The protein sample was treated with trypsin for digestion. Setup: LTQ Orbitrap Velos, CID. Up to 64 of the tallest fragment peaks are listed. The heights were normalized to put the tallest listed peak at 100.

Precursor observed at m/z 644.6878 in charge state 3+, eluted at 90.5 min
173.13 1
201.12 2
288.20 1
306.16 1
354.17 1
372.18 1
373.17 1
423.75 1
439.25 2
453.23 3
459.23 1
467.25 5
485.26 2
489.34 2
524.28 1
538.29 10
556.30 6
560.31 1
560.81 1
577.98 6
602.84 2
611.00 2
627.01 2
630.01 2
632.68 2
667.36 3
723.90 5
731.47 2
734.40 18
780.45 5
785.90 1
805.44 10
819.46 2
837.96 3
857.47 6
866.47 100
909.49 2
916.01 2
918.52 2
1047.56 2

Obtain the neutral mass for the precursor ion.
By the relation M = (m/z − 1.00728) × 3, M is 1931.042 Da.

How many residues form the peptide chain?
17 residues in total.

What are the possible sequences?
TVGDLIQ(deam)KTEN(deam)ELLKTK 98%

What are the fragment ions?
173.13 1 a2
201.12 2 b2
288.20 1 unassigned
306.16 1 unassigned
354.17 1 unassigned
372.18 1 unassigned
373.17 1 b4
423.75 1 y7++
439.25 2 unassigned
453.23 3 unassigned
459.23 1 unassigned
467.25 5 unassigned
485.26 2 unassigned
489.34 2 y4
524.28 1 unassigned
538.29 10 unassigned
556.30 6 unassigned
560.31 1 unassigned
560.81 1 unassigned
577.98 6 y15+++
602.84 2 y10++
611.00 2 y16+++
627.01 2 unassigned
630.01 2 unassigned
632.68 2 unassigned
667.36 3 y11++
723.90 5 y12++
731.47 2 y6
734.40 18 unassigned
780.45 5 y13++
785.90 1 unassigned
805.44 10 unassigned
819.46 2 unassigned
837.96 3 y14++
857.47 6 y15-H2O++
866.47 100 y15++
909.49 2 unassigned
916.01 2 y16++
918.52 2 unassigned
1047.56 2 unassigned